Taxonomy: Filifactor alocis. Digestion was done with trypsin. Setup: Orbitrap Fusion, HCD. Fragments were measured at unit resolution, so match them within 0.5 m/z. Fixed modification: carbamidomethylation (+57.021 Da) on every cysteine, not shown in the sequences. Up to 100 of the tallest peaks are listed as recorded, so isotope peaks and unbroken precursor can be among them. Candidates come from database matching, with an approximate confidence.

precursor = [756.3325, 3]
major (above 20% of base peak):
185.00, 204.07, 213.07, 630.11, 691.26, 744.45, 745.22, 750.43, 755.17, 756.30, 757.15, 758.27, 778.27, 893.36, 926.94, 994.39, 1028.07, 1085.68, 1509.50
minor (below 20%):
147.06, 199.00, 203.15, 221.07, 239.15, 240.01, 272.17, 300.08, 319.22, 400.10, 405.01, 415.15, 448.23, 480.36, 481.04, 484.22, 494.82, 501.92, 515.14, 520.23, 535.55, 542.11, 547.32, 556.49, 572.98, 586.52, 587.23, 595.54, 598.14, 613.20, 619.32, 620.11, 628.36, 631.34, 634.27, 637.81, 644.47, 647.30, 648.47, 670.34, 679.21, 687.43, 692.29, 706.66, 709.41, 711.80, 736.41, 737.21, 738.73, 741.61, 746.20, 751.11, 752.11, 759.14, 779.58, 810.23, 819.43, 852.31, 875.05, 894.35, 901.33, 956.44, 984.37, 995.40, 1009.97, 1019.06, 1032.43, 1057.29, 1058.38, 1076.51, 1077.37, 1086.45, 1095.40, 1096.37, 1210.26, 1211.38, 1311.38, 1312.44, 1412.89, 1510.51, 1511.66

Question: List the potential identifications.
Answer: {"PDSDSQKPTTDTTDSGSVEDGK": "very strong"}

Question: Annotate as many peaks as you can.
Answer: y1 at 147.06, y2 at 204.07, y3 at 319.22, y4 at 448.23, y5 at 547.32, y6 at 634.27, y7 at 691.26, y8 at 778.27, y9 at 893.36, y10 at 994.39, y11 at 1095.40, y13 at 1311.38, y14++ at 706.66, y15 at 1509.50, y16++ at 819.43, y18++ at 926.94, y19++ at 984.37, y20++ at 1028.07, y21++ at 1085.68, b2 at 213.07, b3 at 300.08, b4 at 415.15, b6 at 630.11, b9 at 956.44, b10 at 1057.29, b11++ at 587.23, b20++ at 1032.43, y21-H2O++ at 1076.51, b6-NH3 at 613.20, b12-H2O++ at 628.36, b14-H2O++ at 736.41, b18-H2O++ at 901.33, a2 at 185.00, b17-NH3++ or b17-H2O++ at 852.31, precursor-H2O+++ at 750.43, y7 isotope at 692.29, y9 isotope at 894.35, y10 isotope at 995.40, b10 isotope at 1058.38, y13 isotope at 1312.44, y15 isotope at 1510.51